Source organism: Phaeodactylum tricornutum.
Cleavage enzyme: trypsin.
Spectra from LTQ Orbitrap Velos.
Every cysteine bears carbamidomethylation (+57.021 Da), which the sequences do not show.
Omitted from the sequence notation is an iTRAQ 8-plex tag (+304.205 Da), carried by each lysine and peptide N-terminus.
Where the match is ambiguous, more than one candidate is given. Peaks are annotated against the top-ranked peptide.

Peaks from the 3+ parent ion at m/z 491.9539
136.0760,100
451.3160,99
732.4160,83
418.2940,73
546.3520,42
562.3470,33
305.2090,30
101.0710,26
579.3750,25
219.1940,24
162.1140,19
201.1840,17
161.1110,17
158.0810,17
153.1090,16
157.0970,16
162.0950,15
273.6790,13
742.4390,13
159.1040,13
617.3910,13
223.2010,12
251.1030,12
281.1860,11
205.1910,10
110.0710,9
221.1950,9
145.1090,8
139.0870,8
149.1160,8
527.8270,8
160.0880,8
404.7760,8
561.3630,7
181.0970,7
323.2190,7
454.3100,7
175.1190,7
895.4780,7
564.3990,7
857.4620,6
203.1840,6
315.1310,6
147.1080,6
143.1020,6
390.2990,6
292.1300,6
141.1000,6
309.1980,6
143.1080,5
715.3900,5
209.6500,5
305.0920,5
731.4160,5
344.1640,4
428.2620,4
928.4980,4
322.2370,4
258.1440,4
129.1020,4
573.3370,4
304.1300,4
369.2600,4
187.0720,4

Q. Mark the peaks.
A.
  451.3160 y1 +K
  579.3750 y2 +Q
  742.4390 y3 +Y
  857.4620 y4 +D
  928.4980 y5 +A
  418.2940 b1 +L
  546.3520 b2 +Q
  617.3910 b3 +A
  732.4160 b4 +D
  895.4780 b5 +Y
  561.3630 y2-H2O
  562.3470 y2-NH3
  715.3900 b4-NH3
  390.2990 a1
  187.0720 int AD
  292.1300 int YQ
  315.1310 int QAD
  101.0710 imm. Q
  136.0760 imm. Y
  305.2090 intact tag

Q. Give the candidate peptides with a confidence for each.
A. {"LQADYQK": "high, 99%"}